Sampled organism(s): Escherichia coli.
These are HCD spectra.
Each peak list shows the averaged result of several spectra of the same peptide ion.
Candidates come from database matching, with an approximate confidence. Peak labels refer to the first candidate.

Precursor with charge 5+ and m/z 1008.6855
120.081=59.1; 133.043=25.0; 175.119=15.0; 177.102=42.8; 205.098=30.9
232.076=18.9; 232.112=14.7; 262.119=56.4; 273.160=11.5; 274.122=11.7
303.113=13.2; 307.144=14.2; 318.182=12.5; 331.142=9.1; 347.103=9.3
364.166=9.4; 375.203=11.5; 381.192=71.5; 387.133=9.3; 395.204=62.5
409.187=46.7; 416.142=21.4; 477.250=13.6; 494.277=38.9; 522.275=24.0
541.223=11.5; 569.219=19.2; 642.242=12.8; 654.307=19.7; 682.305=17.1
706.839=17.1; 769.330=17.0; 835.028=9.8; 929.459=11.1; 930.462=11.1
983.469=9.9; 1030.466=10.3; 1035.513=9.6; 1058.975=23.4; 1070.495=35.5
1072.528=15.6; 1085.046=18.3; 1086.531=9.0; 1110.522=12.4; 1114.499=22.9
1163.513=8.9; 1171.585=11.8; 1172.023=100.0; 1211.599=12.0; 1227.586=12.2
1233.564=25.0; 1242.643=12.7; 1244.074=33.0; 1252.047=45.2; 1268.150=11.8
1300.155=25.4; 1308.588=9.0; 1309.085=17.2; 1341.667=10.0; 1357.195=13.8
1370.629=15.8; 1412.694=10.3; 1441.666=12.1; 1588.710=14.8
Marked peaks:
y1: 175.12
y17++: 1035.51
y18++: 1085.05
y22++: 1300.16
b2: 232.08
b3: 347.10
b10: 1114.50
b11: 1227.59
b13++: 706.84
y22-CH4SO++: 1268.15
imm(C(cam)): 133.04
Peptide candidates:
1. AC(+57.02)DPLSHYGLINAVAAC(+57.02)VDDNAIITTDVGQHQM(+15.99)WTAQAYPLNRPR	60%